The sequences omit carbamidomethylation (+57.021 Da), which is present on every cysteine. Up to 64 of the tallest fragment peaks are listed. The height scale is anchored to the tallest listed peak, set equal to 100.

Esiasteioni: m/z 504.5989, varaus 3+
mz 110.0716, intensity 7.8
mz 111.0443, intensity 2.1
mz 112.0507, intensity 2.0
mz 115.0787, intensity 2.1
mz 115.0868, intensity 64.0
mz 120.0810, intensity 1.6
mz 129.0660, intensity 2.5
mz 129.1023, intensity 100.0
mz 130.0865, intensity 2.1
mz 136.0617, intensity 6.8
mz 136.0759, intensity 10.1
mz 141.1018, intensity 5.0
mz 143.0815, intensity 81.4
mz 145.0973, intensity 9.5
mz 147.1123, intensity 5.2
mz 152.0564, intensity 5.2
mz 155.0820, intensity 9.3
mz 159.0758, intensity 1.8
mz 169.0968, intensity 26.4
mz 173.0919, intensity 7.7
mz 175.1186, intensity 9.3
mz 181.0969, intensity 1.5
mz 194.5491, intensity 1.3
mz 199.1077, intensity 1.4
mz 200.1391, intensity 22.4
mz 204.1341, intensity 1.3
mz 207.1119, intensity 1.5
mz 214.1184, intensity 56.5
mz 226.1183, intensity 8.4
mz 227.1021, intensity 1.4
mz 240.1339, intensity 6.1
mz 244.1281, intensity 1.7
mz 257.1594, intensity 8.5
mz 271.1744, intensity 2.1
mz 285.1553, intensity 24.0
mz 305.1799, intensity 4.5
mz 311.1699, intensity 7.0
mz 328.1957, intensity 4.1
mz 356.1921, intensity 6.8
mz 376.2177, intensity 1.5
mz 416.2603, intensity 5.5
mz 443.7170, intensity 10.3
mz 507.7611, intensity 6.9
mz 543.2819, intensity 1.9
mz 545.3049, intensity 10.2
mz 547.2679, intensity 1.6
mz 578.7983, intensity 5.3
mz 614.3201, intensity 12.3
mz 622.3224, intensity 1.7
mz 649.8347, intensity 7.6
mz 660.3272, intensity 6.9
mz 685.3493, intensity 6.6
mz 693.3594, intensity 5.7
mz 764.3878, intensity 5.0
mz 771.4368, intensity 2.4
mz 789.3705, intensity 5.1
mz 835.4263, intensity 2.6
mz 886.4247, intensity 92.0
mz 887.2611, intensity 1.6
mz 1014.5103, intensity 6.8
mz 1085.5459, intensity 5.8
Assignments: 175.1186 y1, 416.2603 y3, 545.3049 y4, 660.3272 y5, 789.3705 y6, 886.4247 y7, 443.7170 y7++, 1014.5103 y8, 507.7611 y8++, 1085.5459 y9, 543.2819 y9++, 578.7983 y10++, 614.3201 y11++, 649.8347 y12++, 685.3493 y13++, 143.0815 b2, 214.1184 b3, 285.1553 b4, 356.1921 b5, 271.1744 y2-NH3, 835.4263 b10-NH3, 115.0868 a2, 257.1594 a4, 328.1957 a5, 199.1077 internal PE-CO, 200.1391 internal AK, 227.1021 internal PE
First choice: AAAAAAAKPEDEQIR
Confidence: 99%
Mods: none | Backbone bonds with an ion: 12 of 14 | Species: Phaeocystis antarctica

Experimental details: The biological source of the sample is Phaeocystis antarctica. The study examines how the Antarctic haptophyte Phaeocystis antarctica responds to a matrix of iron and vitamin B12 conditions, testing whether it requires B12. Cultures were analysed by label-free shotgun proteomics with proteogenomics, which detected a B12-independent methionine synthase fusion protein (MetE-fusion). Proteins were digested with trypsin. Data acquired on Q Exactive.